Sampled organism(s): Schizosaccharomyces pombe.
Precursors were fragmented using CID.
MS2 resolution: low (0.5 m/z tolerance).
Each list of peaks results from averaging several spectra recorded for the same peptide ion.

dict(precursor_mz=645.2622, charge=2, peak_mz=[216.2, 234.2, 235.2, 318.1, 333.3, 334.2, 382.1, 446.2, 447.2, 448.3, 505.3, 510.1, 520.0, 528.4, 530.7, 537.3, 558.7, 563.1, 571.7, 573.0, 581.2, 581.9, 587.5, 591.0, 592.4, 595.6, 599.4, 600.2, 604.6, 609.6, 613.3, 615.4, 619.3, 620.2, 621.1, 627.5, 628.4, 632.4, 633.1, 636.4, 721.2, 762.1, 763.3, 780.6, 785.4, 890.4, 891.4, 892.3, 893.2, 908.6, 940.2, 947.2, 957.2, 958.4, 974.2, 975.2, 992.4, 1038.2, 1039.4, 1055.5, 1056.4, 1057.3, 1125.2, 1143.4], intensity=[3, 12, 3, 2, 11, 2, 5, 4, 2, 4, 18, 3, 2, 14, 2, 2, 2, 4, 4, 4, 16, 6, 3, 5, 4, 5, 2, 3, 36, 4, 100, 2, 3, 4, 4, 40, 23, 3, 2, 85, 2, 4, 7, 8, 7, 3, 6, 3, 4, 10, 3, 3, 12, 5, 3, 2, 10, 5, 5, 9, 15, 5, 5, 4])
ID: M(+15.99)SM(+15.99)QQM(+15.99)GDVSK
Probability correct: 99%
Lower-ranked matches: n/a
Calculated mass: 1288.5098 Da | Intensity explained: 39% | Bond coverage: 7 of 10 | Protein: Uncharacterized membrane protein C6F6.13c (SPAC607.08c, Q9US10) | Location: 240-250 | Taxon: Schizosaccharomyces pombe
Peaks accounted for: 234.2 is y2 | 333.3 is y3 | 448.3 is y4 | 505.3 is y5 | 908.6 is y8 | 1055.5 is y9 | 528.4 is y9 2+ | 382.1 is b3 | 785.4 is b6 | 957.2 is b8 | 1056.4 is b9 | 1143.4 is b10 | 216.2 is y2-H2O | 890.4 is y8-H2O | 891.4 is y8-NH3 | 620.2 is b5-H2O | 636.4 is p-H2O 2+ | 892.3 is y8-NH3 13C | 1057.3 is b9 13C